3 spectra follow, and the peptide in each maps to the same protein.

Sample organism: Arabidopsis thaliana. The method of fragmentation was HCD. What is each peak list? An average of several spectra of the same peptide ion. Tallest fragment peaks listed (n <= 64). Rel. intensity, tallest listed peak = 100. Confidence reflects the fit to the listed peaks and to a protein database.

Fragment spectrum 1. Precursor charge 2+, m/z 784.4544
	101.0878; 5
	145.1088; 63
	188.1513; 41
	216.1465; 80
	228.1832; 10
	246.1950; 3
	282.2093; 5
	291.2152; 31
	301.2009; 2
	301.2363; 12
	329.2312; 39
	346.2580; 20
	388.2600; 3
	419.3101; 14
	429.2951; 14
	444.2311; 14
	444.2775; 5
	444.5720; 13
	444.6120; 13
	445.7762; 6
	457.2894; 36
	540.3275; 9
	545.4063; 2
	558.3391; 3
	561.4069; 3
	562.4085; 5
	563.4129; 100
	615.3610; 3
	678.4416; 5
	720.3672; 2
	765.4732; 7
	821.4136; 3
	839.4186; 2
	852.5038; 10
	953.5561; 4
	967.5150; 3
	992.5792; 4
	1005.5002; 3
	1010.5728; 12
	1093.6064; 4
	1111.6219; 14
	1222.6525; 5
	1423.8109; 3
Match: (+144.10)-ALQTGTSSDK(+144.10)K(+144.10) 0.99
Explained peaks: y2 563.4129; b1 216.1465; tag ion 145.1088; a1 188.1513; b2 329.2312; b3 457.2894; y1 291.2152; a3 429.2951; y8 1111.6219; y7 1010.5728; a2 301.2363; y5 852.5038; b4-H2O 540.3275; y4 765.4732; y9-NH3 1222.6525; y3 678.4416; y8-H2O 1093.6064; y6 953.5561; b9 1005.5002; b5 615.3610; b4 558.3391; y2-H2O 545.4063

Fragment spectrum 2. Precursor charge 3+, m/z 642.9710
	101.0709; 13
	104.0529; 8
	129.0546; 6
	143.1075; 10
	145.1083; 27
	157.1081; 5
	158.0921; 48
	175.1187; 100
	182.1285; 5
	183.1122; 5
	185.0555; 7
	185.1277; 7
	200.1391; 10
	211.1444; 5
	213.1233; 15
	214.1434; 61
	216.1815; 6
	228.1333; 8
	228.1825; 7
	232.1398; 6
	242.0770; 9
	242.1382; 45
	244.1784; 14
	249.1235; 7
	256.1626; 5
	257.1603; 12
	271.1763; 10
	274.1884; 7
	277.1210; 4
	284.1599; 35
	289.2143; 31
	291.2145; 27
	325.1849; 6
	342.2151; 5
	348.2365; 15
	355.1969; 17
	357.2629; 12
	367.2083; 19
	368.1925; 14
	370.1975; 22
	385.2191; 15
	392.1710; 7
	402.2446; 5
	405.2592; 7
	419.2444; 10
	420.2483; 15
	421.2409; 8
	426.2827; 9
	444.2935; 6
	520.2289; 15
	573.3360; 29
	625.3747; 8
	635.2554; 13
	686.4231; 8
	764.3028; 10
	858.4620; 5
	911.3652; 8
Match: (+144.10)-VISELGDSAFEDQC(+57.02)GR 0.99
Explained peaks: y1 175.1187; y1-NH3 158.0921; b4 573.3360; tag ion 145.1083; y4 520.2289; b1 244.1784; y5 635.2554; Q immonium 101.0709; b2 357.2629; y6 764.3028; b3-H2O 426.2827; y7 911.3652; b5 686.4231; y3 392.1710; b3 444.2935; y2 232.1398; a1 216.1815; y1-H2O 157.1081; b7 858.4620

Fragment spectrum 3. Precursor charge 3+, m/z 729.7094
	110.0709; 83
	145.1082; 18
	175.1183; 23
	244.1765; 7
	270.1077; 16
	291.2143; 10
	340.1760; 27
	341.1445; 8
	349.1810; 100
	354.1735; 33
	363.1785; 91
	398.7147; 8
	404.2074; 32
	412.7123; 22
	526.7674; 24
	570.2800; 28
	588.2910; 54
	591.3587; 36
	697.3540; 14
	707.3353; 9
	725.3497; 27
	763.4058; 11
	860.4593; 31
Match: (+144.10)-VC(+57.02)PSHVLDFQPGDAFVVR 0.99
Explained peaks: b5²⁺ 363.1785; H immonium 110.0709; b4 588.2910; y5 591.3587; b5-H2O²⁺ 354.1735; b2 404.2074; y8 860.4593; b4-H2O 570.2800; b5 725.3497; b8²⁺ 526.7674; y1 175.1183; b6²⁺ 412.7123; tag ion 145.1082; int(PGD) 270.1077; a5 697.3540; y7 763.4058; b5-H2O 707.3353; int(PGDA) 341.1445; b1 244.1765

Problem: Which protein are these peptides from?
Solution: Beta carbonic anhydrase 1, chloroplastic (BCA1, P27140).

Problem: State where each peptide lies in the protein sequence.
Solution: ALQTGTSSDKK (114-124), VCPSHVLDFQPGDAFVVR (172-189), VISELGDSAFEDQCGR (264-279).

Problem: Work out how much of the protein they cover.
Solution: The peptides cover 45 of the 347 residues, i.e. 13%.